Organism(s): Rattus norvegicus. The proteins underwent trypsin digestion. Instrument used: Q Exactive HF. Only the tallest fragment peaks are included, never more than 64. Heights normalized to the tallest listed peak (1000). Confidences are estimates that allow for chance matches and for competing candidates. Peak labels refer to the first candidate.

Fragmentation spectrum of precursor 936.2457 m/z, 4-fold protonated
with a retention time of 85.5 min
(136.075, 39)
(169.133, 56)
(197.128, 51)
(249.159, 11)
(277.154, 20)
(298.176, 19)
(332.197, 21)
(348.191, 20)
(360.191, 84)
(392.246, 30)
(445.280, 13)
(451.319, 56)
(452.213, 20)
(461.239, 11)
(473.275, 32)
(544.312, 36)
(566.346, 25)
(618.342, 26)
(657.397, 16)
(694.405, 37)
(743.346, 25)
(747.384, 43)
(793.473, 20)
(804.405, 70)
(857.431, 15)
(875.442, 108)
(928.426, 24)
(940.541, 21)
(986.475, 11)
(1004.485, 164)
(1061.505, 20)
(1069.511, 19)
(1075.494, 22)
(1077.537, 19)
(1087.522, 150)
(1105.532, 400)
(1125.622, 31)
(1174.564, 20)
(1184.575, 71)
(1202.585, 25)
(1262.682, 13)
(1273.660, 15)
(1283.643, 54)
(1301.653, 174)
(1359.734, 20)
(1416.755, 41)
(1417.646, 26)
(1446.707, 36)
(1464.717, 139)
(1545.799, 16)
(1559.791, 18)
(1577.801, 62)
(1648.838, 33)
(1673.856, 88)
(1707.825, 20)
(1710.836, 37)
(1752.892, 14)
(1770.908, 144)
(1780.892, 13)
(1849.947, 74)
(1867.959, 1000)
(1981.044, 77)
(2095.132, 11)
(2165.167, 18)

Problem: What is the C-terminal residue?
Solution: Lysine [K].

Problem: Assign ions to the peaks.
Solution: 451.319 is y1 +K(+304.21) | 566.346 is y2 +D | 694.405 is y3 +Q | 793.473 is y4 +V | 940.541 is y5 +F | 1125.622 is y7 +GQ | 1262.682 is y8 +H | 1359.734 is y9 +P | 1416.755 is y10 +G | 1545.799 is y11 +E | 1673.856 is y13 +GA | 1770.908 is y14 +P | 1867.959 is y15 +P | 1981.044 is y16 +L | 2165.167 is y18 +AL | 392.246 is b1 +(+304.21)-S | 618.342 is b3 +PE | 747.384 is b4 +E | 804.405 is b5 +G | 875.442 is b6 +A | 1004.485 is b7 +E | 1105.532 is b8 +T | 1202.585 is b9 +P | 1301.653 is b10 +V | 1464.717 is b11 +Y | 1577.801 is b12 +L | 1648.838 is b13 +A | 1752.892 is y14-H2O | 1849.947 is y15-H2O | 857.431 is b6-H2O | 986.475 is b7-H2O | 1087.522 is b8-H2O | 1184.575 is b9-H2O | 1283.643 is b10-H2O | 1446.707 is b11-H2O | 1559.791 is b12-H2O | 1077.537 is a8 | 1273.660 is a10 | 169.133 is PV-CO internal | 197.128 is PV internal | 249.159 is YL-CO internal | 277.154 is YL internal | 298.176 is TPV internal | 348.191 is YLA internal | 360.191 is PVY internal | 452.213 is PPGAE internal | 461.239 is TPVY internal | 473.275 is PVYL internal | 544.312 is PVYLA internal | 657.397 is PVYLAL internal | 136.075 is immonium Y

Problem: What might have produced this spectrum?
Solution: (+304.21)-SPEEGAETPVYLALLPPGAEGPHGQFVQDK(+304.21) - 99%